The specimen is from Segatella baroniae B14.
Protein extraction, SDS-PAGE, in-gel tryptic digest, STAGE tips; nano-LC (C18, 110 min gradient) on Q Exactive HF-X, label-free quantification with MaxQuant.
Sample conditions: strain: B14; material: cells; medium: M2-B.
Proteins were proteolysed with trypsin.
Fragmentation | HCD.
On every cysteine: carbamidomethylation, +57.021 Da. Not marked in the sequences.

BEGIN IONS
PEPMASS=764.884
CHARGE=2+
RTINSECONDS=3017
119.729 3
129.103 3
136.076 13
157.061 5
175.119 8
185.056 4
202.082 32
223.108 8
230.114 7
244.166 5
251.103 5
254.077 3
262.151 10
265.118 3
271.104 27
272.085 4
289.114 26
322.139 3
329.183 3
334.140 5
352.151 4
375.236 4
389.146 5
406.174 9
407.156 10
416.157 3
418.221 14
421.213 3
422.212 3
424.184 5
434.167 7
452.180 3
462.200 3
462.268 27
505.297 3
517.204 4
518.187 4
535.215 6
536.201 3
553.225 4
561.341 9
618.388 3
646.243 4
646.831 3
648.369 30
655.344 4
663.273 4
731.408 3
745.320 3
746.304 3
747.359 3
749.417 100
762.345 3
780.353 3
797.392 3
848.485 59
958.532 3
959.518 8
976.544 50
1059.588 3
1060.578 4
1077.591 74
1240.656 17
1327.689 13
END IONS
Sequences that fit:
  SNSYTQVTSVSISR 99%
Modifications: none; Matched intensity: 84%; Backbone bonds with an ion: 12 of 13; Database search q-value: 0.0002; Order taken from the database: S1-N2
Fragment annotation: 749.417 [y7], 1077.591 [y10], 848.485 [y8], 976.544 [y9], 202.082 [b2], 648.369 [y6], 271.104 [b3-H2O], 462.268 [y4], 289.114 [b3], 1240.656 [y11], 1327.689 [y12], 136.076 [immonium Y], 262.151 [y2], 561.341 [y5], 223.108 [internal SY-CO], 959.518 [y9-NH3], 175.119 [y1], 230.114 [internal TQ], 434.167 [b4-H2O], 535.215 [b5-H2O], 334.140 [internal SYT-H2O], 251.103 [internal SY], 424.184 [a4], 655.344 [y12-H2O^2], 352.151 [internal SYT], 553.225 [b5], 375.236 [y3], 663.273 [b6-H2O], 185.056 [b2-NH3], 272.085 [b3-NH3], 958.532 [y9-H2O], 536.201 [b5-NH3], 1059.588 [y10-H2O], 329.183 [internal TQV], 780.353 [b7], 265.118 [internal YT], 731.408 [y7-H2O], 762.345 [b7-H2O], 452.180 [b4]